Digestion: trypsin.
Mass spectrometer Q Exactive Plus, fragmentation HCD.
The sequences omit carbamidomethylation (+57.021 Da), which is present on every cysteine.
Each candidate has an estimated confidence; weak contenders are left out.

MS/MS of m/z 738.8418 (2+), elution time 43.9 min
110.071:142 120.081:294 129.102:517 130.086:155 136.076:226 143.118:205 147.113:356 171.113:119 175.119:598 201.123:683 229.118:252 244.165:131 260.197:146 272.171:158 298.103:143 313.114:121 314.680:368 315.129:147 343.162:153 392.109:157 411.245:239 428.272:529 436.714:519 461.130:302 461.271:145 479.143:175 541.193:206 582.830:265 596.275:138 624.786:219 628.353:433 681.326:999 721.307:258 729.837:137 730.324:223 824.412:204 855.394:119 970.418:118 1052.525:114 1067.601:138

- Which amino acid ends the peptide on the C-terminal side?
  That is arginine (R).

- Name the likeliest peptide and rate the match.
  #1 DLGGFDEDAEPRR | 0.99

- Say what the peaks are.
  120.081 (Imm-F), 143.118 (int LG-CO), 171.113 (int LG), 175.119 (y1), 201.123 (a2), 229.118 (b2), 343.162 (b4), 411.245 (y3-NH3), 428.272 (y3), 436.714 (y7++), 596.275 (y10++), 624.786 (y11++), 628.353 (y5), 681.326 (y12++), 729.837 (p-H2O++), 730.324 (p-NH3++), 855.394 (y7-NH3), 970.418 (y8-NH3)

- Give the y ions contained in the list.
  y1, y3, y5, y7, y10, y11 and y12.

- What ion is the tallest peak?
  You are looking at y12++ at m/z 681.326, which corresponds to the last 12 residues (LGGFDEDAEPRR), charge 2+.

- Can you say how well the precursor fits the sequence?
  The error is +3.4 ppm relative to the theoretical m/z of 738.8393.